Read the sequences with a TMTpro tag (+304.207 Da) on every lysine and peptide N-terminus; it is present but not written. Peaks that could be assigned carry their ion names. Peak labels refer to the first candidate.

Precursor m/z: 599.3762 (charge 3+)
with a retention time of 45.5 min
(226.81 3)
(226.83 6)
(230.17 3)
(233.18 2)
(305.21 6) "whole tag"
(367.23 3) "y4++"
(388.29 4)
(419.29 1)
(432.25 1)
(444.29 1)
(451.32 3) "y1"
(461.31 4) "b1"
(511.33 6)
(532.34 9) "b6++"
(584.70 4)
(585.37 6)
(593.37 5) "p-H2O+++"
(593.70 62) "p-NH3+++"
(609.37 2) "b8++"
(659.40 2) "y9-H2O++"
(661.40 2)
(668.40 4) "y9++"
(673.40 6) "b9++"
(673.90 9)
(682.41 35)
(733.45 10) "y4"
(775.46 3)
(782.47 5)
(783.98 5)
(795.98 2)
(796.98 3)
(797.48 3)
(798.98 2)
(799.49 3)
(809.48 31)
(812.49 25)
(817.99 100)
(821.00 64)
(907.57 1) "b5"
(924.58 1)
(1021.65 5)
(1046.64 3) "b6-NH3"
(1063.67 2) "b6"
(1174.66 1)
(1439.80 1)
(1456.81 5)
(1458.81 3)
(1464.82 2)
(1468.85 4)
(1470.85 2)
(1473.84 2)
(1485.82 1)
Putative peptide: RVVTFRPGQK
Conf.: 98%
PTMs: only the fixed ones
Calculated monoisotopic mass: 1795.1078 Da
Precursor mass error: -0.6 ppm
Bond coverage: 5 of 9
Order taken from the database: V2-F5, P7-G8

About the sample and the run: Digestion protease: trypsin. Mass spectrometer used: Orbitrap Fusion Lumos.